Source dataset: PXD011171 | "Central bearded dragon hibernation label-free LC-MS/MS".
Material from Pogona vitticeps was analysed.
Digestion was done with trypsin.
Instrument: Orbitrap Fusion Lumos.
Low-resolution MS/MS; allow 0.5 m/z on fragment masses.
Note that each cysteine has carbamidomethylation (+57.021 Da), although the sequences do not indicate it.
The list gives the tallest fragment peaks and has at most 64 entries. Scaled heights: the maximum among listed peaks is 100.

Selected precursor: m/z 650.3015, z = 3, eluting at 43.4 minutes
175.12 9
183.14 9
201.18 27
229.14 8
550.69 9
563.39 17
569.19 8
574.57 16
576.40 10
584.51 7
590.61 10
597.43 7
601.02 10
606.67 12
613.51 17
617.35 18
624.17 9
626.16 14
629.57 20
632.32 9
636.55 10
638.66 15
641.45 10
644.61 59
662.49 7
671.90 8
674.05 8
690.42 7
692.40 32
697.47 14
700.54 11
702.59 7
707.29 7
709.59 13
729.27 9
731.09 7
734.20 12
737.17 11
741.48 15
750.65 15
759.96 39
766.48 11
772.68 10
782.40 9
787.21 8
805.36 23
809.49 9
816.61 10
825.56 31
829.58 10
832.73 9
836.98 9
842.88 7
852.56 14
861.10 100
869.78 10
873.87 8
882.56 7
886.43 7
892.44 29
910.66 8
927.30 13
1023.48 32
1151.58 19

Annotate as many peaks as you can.
175.12 y1 +R
563.39 y4 +EVC
692.40 y5 +E
805.36 y6 +I
892.44 y7 +S
1023.48 y8 +M
1151.58 y9 +K
576.40 y9++
709.59 y11++ +EH
759.96 y12++ +T
825.56 y13++ +M
550.69 y13+++
861.10 y14++ +A
574.57 y14+++
910.66 y15++ +V
229.14 b2 +EV
629.57 b11++
700.54 y11-H2O++
201.18 a2

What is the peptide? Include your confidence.
EVAMTEHKMSIEEVCR (99%)

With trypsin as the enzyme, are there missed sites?
Yes; the enzyme missed 1, after K8.

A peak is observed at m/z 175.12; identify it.
Ion: y1. m/z: 175.12. Corresponds to the last residue (R), charge 1+.

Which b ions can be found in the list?
b2 and b11.